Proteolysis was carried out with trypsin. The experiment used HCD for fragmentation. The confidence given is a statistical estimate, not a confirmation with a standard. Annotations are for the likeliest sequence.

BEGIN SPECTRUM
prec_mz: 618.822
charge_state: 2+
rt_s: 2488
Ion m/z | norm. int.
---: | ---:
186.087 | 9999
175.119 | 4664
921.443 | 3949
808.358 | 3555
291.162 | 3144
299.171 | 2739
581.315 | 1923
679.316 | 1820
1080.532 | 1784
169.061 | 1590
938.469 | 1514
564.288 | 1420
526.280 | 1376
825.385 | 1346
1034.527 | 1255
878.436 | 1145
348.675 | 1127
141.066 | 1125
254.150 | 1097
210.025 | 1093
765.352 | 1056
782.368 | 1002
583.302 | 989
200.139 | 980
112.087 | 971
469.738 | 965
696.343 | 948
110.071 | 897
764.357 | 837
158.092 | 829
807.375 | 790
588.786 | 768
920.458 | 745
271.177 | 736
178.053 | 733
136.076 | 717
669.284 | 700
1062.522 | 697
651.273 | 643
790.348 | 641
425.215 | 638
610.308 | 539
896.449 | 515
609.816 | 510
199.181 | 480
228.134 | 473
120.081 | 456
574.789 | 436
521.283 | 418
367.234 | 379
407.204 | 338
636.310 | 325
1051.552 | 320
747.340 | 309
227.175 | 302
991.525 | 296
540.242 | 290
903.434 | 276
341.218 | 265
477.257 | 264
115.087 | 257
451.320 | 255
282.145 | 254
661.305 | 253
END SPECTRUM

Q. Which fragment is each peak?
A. 186.087 [b2], 175.119 [y1], 921.443 [y7-NH3], 808.358 [y6-NH3], 299.171 [b3], 581.315 [y4], 679.316 [y5-NH3], 169.061 [b2-NH3], 938.469 [y7], 564.288 [y4-NH3], 526.280 [y8 2+], 825.385 [y6], 1034.527 [y8-NH3], 348.675 [y5 2+], 583.302 [y9 2+], 200.139 [int NI-CO], 112.087 [imm(R-NH3)], 469.738 [y7 2+], 696.343 [y5], 158.092 [a2], 807.375 [y6-H2O], 920.458 [y7-H2O], 271.177 [a3], 136.076 [imm(Y)], 1062.522 [b9], 610.308 [prec-NH3 2+], 609.816 [prec-H2O 2+], 199.181 [int IL-CO], 228.134 [int NI], 574.789 [y9-NH3 2+], 407.204 [int SYR], 1051.552 [y8], 227.175 [int IL], 341.218 [int NIL], 477.257 [y3-NH3], 282.145 [b3-NH3]

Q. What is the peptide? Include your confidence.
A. ANILEDSYRR, probability 99%

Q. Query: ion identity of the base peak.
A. The peak at m/z 186.087 is assigned to b2, which represents the first 2 residues (AN), charge 1+.

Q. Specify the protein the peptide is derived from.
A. E3 ubiquitin-protein ligase NEDD4 (Nedd4, P46935, Mus musculus), residues 537 to 546.

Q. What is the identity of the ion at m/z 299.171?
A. m/z: 299.171 | Ion: b3 | Description: the first 3 residues (ANI), charge 1+

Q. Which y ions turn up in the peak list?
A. y1, y4, y5, y6, y7, y8 and y9.